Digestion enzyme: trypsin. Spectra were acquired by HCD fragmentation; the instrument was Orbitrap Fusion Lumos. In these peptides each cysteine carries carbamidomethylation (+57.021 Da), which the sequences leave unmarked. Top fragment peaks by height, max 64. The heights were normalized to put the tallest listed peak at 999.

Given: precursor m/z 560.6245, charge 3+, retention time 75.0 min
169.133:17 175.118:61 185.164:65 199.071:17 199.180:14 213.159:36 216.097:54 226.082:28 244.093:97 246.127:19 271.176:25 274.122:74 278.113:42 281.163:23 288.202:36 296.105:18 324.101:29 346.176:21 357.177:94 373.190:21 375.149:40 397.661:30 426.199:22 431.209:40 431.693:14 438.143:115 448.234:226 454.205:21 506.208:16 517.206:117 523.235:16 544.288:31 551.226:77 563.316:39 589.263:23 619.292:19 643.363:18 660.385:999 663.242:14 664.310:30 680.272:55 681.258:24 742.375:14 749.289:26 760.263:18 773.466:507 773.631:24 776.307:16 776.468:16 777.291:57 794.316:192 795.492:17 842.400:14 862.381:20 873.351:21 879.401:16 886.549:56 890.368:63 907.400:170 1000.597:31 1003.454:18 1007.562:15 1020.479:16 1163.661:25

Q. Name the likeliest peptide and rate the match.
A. {"NEICYNILVLCLR": "very high"}

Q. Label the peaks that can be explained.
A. y1 (175.118); y2 (288.202); y3 (448.234); y4++ (281.163); y5 (660.385); y6 (773.466); y7 (886.549); y8 (1000.597); y9 (1163.661); b2 (244.093); b3 (357.177); b4 (517.206); b5 (680.272); b6 (794.316); b7 (907.400); b8 (1020.479); y2-NH3 (271.176); y3-NH3 (431.209); y4-NH3 (544.288); y5-NH3 (643.363); b2-H2O (226.082); b5-NH3 (663.242); b6-H2O (776.307); b6-NH3 (777.291); b7-NH3 (890.368); b8-NH3 (1003.454); a2 (216.097); a7 (879.401); internal LV-CO (185.164); internal LV (213.159); internal IC-CO (246.127); internal IC (274.122); internal YN (278.113); internal CY-CO (296.105); internal CY (324.101); internal VLC (373.190); internal CYN (438.143); internal ICYN (551.226)

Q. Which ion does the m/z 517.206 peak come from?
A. For m/z 517.206, the assignment is b4: the first 4 residues (NEIC), charge 1+.

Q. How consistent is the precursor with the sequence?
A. Calc. m/z 560.6251, error -1.1 ppm.

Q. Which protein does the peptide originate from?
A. Atypical kinase COQ8A, mitochondrial (Coq8a, Q60936), residues 462 to 474.

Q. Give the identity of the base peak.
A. m/z 660.385, ion y5, the last 5 residues (VLCLR), charge 1+.